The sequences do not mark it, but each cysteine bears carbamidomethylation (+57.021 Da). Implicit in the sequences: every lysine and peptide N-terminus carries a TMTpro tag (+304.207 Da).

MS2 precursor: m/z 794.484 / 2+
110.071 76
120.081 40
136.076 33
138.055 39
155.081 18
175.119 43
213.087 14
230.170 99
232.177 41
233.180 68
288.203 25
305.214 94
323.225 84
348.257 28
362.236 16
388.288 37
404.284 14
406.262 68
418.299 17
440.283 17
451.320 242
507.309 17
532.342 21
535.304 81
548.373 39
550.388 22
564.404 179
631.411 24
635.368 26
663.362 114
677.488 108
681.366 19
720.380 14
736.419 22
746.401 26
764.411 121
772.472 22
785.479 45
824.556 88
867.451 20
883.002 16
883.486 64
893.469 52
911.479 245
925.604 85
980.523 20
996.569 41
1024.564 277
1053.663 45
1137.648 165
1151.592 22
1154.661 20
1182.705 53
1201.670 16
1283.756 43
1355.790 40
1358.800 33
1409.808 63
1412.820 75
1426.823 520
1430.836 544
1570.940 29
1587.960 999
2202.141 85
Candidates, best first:
1. TEQTFILK (confident)
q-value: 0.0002
Protein: Ribosomal protein S6 kinase delta-1 (Rps6kc1, A0A0G2KB60)
Location: 356-363
Organism: Rattus norvegicus
Observed mass: 1586.953 Da
What each peak is: precursor 1587.960 | b6 1024.564 | b5 911.479 | y1 451.320 | y2 564.404 | b7 1137.648 | b4 764.411 | b3 663.362 | y3 677.488 | intact tag 305.214 | y4 824.556 | y5 925.604 | b2 535.304 | b1 406.262 | a5 883.486 | y7 1182.705 | b5-H2O 893.469 | y6 1053.663 | precursor-H2O^2 785.479 | a6 996.569 | F immonium 120.081 | b4-H2O 746.401 | a3 635.368 | a4 736.419 | a2 507.309

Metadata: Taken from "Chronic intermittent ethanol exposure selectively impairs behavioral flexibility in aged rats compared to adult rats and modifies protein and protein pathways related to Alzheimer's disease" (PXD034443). This sample is of Rattus norvegicus origin. Sample conditions: material: hippocampus; time: aged (70 weeks old at start); tmt mix: ethanol gavage and water gavage rats; fraction: 8. Digestion of the proteins employed trypsin. Instrument | Q Exactive HF.